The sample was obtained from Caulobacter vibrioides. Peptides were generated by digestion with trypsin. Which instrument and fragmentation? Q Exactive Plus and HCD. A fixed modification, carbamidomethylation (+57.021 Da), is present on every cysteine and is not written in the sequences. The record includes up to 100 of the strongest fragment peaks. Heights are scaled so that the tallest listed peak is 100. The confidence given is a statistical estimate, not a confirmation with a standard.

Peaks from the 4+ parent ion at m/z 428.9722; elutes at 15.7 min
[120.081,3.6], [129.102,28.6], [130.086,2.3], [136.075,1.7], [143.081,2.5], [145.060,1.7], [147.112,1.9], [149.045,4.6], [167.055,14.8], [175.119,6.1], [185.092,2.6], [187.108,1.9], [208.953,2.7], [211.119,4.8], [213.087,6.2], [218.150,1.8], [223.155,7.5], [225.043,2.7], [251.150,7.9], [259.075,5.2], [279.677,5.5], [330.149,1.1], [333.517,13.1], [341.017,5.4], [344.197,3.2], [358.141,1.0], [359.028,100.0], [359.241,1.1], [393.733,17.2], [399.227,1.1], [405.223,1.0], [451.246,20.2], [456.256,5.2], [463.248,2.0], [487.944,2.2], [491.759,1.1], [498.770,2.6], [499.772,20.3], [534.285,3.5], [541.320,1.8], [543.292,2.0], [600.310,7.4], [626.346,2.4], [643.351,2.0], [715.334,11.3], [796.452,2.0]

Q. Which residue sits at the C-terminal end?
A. That is arginine (R).

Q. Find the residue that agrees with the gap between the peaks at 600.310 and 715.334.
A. The gap equals 115.024 and corresponds to aspartate (D), which has a residue mass of 115.027.

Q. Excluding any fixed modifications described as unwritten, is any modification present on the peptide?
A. No, there is none to report.

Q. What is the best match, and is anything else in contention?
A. ARLDSGDPDVEAGVRR [confident]

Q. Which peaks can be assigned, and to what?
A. 499.772 = y9^2+; 451.246 = y8^2+; 393.733 = y7^2+; 333.517 = y9^3+; 715.334 = b7; 600.310 = b6; 175.119 = y1; 279.677 = y5^2+; 456.256 = b4; 211.119 = b2-17; 344.197 = y6^2+; 543.292 = b5; 541.320 = y5-17